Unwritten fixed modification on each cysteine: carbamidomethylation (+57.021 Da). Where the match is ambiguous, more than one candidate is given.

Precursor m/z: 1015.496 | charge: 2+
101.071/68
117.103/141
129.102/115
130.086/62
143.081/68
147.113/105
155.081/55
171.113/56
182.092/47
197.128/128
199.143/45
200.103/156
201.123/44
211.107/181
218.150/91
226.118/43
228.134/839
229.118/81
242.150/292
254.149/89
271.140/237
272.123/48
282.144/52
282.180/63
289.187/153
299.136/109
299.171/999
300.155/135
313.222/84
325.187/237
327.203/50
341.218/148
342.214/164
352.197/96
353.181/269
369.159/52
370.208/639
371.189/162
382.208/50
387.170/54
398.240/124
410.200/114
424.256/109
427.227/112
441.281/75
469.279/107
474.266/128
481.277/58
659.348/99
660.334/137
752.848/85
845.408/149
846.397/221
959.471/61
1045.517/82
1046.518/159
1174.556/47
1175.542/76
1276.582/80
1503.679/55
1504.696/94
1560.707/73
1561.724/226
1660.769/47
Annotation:
y1 147.113
y2 218.150
y3 289.187
y5 474.266
y7 660.334
y9 846.397
y10 959.471
y11 1046.518
y12 1175.542
y13 1276.582
y15 1504.696
y15²⁺ 752.848
y16 1561.724
y17 1660.769
b2 228.134
b3 299.171
b4 370.208
b5 469.279
y1-H2O 129.102
y1-NH3 130.086
y2-NH3 201.123
b2-NH3 211.107
b3-NH3 282.144
b4-H2O 352.197
b4-NH3 353.181
a4 342.214
a5 441.281
internal AA 143.081
internal GP 155.081
internal AV 171.113
internal QA 200.103
internal AAV 242.150
internal VGP 254.149
internal QAA 271.140
internal LGE 300.155
internal AVGP 325.187
internal GPMT 387.170
imm(Q) 101.071
Best match: VQAAVGPMTESLGEGQ(+0.98)GQAAK (good, 95%)
PTMs: deamidation on Q16
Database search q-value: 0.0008
From protein: Apolipoprotein A-II (apoa2, A0A1S3N7Q2)
Neutral mass: 2028.977 Da

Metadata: organism=Salmo salar. Sample conditions: material: blood serum. Digested with trypsin. Data were collected with HCD fragmentation on Q Exactive.